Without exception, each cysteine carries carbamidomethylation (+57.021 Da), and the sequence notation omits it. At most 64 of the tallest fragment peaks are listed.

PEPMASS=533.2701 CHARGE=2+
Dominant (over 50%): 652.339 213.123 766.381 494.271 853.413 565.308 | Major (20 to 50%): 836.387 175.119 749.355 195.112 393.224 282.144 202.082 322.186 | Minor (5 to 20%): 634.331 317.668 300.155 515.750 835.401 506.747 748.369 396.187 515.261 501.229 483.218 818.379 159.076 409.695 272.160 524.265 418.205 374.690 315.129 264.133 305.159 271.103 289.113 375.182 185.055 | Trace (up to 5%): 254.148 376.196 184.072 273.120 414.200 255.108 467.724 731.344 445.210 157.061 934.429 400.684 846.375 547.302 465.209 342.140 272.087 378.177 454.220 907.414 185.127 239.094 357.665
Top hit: [Formyl]-IASNSATAFR (90%)
Calculated monoisotopic mass: 1064.5251 Da; Mass error: +0.5 ppm; Backbone bonds with an ion: 8 of 9; Protein: Collagen alpha-3(VI) chain (COL6A3, P12111); Position in protein: 1789-1798; Taxon: Homo sapiens; Residues the ladder does not order: I1-A2
Fragment ions:
int AS: 159.076
y1: 175.119
int SN-H2O: 184.072
a2: 185.127
b2-H2O: 195.112
int SN: 202.082
b2: 213.123
int ASN-H2O: 255.108
int SNS-H2O: 271.103
a3: 272.160
int ASN: 273.120
b3-H2O: 282.144
int SNS: 289.113
b3: 300.155
y2-NH3: 305.159
y6-H2O(2+): 317.668
y2: 322.186
y7-H2O(2+): 374.690
y7-NH3(2+): 375.182
y3-NH3: 376.196
y3: 393.224
b4-H2O: 396.187
b4: 414.200
y8-H2O(2+): 418.205
y9-NH3(2+): 454.220
b5-H2O: 483.218
y4: 494.271
b5: 501.229
prec-H2O(2+): 524.265
y5-H2O: 547.302
y5: 565.308
y6-H2O: 634.331
y6: 652.339
y7-H2O: 748.369
y7-NH3: 749.355
y7: 766.381
y8-H2O: 835.401
y8-NH3: 836.387
y8: 853.413

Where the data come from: Sample: Homo sapiens. The sample: strain: adipose tissue-derived mesenchymal stem cells (passage 4); material: small extracellular vesicles from culture supernatant; treatment: none (control); medium: serum-free advanced DMEM with GlutaMAX; time: 48 h conditioning; extract: ultracentrifugation-enriched small extracellular vesicles, tryptic digest. Digestion of the proteins employed trypsin. MS/MS acquired on Q Exactive HF.